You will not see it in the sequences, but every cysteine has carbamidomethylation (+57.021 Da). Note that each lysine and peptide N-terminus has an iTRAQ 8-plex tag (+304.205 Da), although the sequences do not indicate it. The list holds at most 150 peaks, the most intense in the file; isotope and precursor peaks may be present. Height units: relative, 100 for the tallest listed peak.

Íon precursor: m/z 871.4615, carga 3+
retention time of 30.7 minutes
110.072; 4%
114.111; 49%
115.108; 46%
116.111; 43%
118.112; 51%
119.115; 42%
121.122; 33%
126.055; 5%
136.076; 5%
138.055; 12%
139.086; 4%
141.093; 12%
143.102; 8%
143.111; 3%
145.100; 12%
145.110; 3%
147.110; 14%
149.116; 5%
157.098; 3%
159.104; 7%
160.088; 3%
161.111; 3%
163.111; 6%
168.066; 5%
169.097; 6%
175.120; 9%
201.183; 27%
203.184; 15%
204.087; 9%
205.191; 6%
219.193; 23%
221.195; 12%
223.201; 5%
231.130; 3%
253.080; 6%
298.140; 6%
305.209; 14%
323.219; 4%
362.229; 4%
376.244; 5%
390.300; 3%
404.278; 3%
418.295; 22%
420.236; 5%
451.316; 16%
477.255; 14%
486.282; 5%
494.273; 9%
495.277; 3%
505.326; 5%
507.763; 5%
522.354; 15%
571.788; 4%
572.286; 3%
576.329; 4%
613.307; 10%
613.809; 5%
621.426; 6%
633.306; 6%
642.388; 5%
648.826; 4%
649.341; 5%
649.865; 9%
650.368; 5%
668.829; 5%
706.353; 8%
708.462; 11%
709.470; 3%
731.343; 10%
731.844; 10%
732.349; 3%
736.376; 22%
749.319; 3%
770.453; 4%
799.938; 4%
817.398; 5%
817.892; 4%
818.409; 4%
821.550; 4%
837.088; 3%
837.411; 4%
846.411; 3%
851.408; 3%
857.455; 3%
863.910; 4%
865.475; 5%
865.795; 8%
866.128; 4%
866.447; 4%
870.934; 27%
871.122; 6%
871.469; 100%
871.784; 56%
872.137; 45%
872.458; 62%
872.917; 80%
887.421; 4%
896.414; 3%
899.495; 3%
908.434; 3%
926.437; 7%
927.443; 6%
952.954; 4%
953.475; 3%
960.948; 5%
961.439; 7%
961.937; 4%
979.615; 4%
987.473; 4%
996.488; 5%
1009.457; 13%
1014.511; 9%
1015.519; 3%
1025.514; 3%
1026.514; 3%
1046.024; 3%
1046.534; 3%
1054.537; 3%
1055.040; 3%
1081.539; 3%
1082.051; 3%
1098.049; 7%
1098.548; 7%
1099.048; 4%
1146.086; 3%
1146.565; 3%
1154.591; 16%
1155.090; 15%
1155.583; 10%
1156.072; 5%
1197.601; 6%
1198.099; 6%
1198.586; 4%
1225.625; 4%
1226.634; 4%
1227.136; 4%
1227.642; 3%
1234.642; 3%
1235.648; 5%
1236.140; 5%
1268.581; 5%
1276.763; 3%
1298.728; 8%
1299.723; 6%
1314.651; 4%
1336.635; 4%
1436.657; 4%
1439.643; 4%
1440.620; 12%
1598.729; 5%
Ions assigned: y(1) 451.316, y(2) 522.354, y(3) 621.426, y(4) 708.462, y(5) 821.550, y(7) 979.615, y(10) 1298.728, y(10)^2+ 649.865, y(13)^2+ 799.938, y(14)^2+ 857.455, y(17)^2+ 1054.537, y(18)^2+ 1098.049, b(1) 418.295, b(2) 505.326, b(3) 642.388, b(4) 770.453, b(5) 899.495, b(6) 1014.511, b(6)^2+ 507.763, b(7)^2+ 571.788, b(9) 1314.651, b(10)^2+ 706.353, b(12)^2+ 817.398, b(14)^2+ 896.414, b(15)^2+ 952.954, b(16)^2+ 996.488, b(17)^2+ 1046.024, b(18)^2+ 1081.539, b(8)-H2O 1225.625, b(8)-H2O^2+ 613.307, b(9)-H2O^2+ 648.826, b(14)-H2O^2+ 887.421, b(16)-H2O^2+ 987.473, a(1) 390.300, precursor-H2O^3+ 865.475, precursor-NH3^3+ 865.795, precursor^3+ 871.469, immonium H 110.072, reporter ion 114.111, reporter ion 115.108, reporter ion 116.111, reporter ion 118.112, reporter ion 119.115, reporter ion 121.122, b(7)^2+ isotope 572.286, b(8)-H2O^2+ isotope 613.809, y(10)^2+ isotope 650.368, y(4) isotope 709.470, precursor-NH3^3+ isotope 866.128, b(6) isotope 1015.519, b(17)^2+ isotope 1046.534, y(17)^2+ isotope 1055.040, b(18)^2+ isotope 1082.051, y(18)^2+ isotope 1098.548, y(18)^2+ 2nd isotope 1099.048, b(8)-H2O isotope 1226.634, b(8)-H2O 2nd isotope 1227.642, y(10) isotope 1299.723
Ranked matches:
1. LSHQEDQTAPAEGTLSVAK with a sodium ion in place of a proton (+21.982 Da); the site is not settled (0.90)
Organism: Penaeus vannamei

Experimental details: The biological material was derived from Penaeus vannamei. Conditions of this sample: material: hepatopancreas; treatment: white spot syndrome virus infection; time: 12 h post infection. Proteolysis was carried out with trypsin. The instrument used was Q Exactive HF.